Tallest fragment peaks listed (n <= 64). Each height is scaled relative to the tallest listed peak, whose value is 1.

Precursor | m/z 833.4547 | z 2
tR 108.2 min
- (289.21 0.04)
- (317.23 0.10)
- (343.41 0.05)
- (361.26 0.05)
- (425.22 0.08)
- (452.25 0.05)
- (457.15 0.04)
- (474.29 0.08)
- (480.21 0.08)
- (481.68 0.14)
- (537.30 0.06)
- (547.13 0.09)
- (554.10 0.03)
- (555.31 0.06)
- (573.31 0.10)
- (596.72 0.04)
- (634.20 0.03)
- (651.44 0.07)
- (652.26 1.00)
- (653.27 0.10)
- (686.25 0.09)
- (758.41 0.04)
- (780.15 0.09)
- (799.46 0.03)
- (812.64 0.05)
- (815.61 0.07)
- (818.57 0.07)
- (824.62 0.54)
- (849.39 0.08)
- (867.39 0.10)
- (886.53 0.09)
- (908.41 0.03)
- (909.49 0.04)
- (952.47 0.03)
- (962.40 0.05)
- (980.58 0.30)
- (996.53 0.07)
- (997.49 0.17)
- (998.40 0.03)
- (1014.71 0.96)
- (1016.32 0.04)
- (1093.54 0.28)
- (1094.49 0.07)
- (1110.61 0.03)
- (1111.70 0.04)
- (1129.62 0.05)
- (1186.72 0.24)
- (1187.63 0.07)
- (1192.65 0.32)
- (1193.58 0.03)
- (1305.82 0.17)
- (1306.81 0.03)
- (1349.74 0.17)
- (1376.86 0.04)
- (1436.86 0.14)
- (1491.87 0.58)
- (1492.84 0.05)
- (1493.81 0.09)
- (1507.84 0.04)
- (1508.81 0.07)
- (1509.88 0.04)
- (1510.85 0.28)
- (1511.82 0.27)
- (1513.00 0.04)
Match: [+229.1629]-SYGDQSLLVIADR (confidence 99%)
Elemental formula: C70[13C]4H121N18[15N]O24 | Error: +0.7 ppm | Matched intensity: 78% | Backbone bonds with an ion: 12 of 12 | From protein: Serine-threonine kinase receptor-associated protein (PAPYR_8523, A0ABQ8UG32) | Taxon: Paratrimastix pyriformis | Residues the ladder does not order: none
Labelled peaks:
a1 289.21
b1 317.23
y3 361.26
a2 452.25
y4-17 457.15
y4 474.29
b2 480.21
b3 537.30
y5-18 555.31
y5 573.31
b4-18 634.20
b4 652.26
b4 M+1 653.27
y6 686.25
b5 780.15
y7 799.46
precursor-18(2+) 824.62
b6-18 849.39
b6 867.39
y8 886.53
a7 952.47
b7-18 962.40
b7 980.58
y9-18 996.53
y9-17 997.49
y9-17 M+1 998.40
y9 1014.71
b8 1093.54
b8 M+1 1094.49
y10-18 1111.70
y10 1129.62
y11 1186.72
y11 M+1 1187.63
b9 1192.65
b9 M+1 1193.58
b10 1305.82
b10 M+1 1306.81
y12 1349.74
b11 1376.86
b12 1491.87
b12 M+1 1492.84

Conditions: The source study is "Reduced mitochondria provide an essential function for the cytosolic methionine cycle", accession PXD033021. Taxon: Paratrimastix pyriformis. Conditions of this sample: material: cells; tmt channels: differential centrifugation subcellular fractions (LOPIT). Protease used: trypsin. Instrument: Orbitrap Fusion, CID. The fragment scans are low resolution (about ±0.5 m/z).